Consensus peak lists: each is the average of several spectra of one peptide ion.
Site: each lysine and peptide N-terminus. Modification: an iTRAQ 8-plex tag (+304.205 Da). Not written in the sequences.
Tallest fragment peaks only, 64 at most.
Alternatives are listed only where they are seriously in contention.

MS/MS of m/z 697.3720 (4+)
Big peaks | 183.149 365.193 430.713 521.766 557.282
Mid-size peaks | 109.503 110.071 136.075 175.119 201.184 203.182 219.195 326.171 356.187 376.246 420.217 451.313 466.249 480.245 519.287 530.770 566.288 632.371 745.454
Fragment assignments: 110.071 is imm. H | 175.119 is y1 | 326.171 is int. PID | 356.187 is b4-H2O++ | 365.193 is b4++ | 376.246 is b1 | 420.217 is y4 | 430.713 is b5++ | 480.245 is b6++ | 519.287 is y5 | 521.766 is b7-H2O++ | 530.770 is b7++ | 557.282 is b8-H2O++ | 566.288 is b8++ | 632.371 is y6 | 745.454 is y7
ID: AHTDMVTAIATPIDNADIIVSASR, 0.99
Molecular formula: C112[13C]7H200N33[15N]O40S
Calculated monoisotopic mass: 2785.4587 Da
Protein match: Small ribosomal subunit protein RACK1z (RACK1A, O24456)
Location: 13-36
Protein's organism: Arabidopsis thaliana

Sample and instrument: The sample under study is from Arabidopsis thaliana. Peptide fragmentation: HCD.